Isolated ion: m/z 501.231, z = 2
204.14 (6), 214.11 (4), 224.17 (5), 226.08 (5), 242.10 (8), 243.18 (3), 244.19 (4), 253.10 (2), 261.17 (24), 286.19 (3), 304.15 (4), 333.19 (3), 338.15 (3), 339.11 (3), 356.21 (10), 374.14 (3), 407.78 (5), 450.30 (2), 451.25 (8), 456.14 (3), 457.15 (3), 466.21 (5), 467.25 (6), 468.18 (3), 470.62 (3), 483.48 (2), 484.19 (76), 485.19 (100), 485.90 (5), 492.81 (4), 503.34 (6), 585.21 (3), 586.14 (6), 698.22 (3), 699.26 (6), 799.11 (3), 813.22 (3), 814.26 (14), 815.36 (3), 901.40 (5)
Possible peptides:
1. TSDIEHDGK (0.90)
Share of listed intensity explained: 6%
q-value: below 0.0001
Protein match: Aminodeoxychorismate/anthranilate synthase component 2 (pabA, P28819)
Measured neutral mass: 1000.447 Da
Residues whose order the peaks leave open: T1-D3, H6-D7, G8-K9
Matched peaks: [(204.14, "y2"), (286.19, "b3-H2O"), (304.15, "b3"), (456.14, "y4"), (585.21, "y5"), (698.22, "y6")]

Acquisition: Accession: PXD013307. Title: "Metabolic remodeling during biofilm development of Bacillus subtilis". Sample origin: Bacillus subtilis subsp. subtilis NCIB 3610 = ATCC 6051 = DSM 10. Time-resolved study of metabolic remodeling during pellicle biofilm development in Bacillus subtilis, combining metabolomics, transcriptomics and proteomics. Biofilm cells were sampled at time points from 8 to 32 hours of growth; these runs are proteomic analyses of late biofilm time points. Enzyme used for proteolysis: trypsin. Spectra were acquired by HCD fragmentation. The fragment scans are low resolution (about ±0.5 m/z).